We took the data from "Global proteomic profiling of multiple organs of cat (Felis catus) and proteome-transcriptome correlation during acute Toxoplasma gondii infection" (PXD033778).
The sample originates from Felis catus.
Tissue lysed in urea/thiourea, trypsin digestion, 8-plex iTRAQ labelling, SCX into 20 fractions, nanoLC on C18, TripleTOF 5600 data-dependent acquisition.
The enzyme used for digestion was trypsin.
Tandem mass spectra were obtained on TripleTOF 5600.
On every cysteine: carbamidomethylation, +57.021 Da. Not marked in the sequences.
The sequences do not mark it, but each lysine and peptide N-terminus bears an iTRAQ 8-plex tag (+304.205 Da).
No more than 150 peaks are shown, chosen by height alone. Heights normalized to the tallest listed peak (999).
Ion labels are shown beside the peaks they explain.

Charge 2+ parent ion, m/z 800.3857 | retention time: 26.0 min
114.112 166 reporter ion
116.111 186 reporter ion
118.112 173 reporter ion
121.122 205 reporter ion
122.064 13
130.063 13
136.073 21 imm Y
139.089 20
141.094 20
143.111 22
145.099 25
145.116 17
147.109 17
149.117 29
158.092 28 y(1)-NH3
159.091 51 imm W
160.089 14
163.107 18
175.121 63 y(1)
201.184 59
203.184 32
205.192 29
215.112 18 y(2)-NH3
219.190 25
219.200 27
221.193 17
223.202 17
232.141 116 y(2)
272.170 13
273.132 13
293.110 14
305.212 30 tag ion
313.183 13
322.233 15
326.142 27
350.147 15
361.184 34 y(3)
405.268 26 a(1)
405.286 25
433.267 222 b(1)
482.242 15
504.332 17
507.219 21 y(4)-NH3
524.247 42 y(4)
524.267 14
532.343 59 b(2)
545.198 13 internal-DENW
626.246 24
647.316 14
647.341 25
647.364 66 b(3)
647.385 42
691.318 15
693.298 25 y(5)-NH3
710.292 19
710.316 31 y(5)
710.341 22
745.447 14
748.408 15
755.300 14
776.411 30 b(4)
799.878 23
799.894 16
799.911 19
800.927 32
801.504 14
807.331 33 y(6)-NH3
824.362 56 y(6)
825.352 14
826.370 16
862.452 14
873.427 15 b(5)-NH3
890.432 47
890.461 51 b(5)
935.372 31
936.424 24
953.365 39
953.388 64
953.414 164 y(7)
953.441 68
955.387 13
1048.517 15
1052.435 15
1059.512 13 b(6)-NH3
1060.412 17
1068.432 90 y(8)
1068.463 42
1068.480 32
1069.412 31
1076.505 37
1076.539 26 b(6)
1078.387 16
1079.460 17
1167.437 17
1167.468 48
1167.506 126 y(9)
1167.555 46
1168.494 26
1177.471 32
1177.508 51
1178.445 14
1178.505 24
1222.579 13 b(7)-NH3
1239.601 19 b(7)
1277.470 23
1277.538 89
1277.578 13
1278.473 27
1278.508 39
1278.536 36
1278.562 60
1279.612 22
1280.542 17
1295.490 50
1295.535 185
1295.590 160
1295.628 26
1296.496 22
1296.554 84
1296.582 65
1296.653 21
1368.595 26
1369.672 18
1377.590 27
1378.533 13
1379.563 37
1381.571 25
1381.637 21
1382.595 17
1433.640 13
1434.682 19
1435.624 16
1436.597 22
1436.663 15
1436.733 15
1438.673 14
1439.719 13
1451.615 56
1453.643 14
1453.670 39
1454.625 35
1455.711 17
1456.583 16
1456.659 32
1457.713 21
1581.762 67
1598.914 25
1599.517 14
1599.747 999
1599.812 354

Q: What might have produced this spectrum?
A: {"QVDENWYEGR": "99%"}

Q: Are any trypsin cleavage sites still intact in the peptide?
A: It has none.

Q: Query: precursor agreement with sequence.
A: That is an error of -4.0 ppm, since the calculated m/z is 800.3889.

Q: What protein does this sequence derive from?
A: Sorbin and SH3 domain containing 1 (SORBS1, A0ABI7WUS8), residues 1075 to 1084.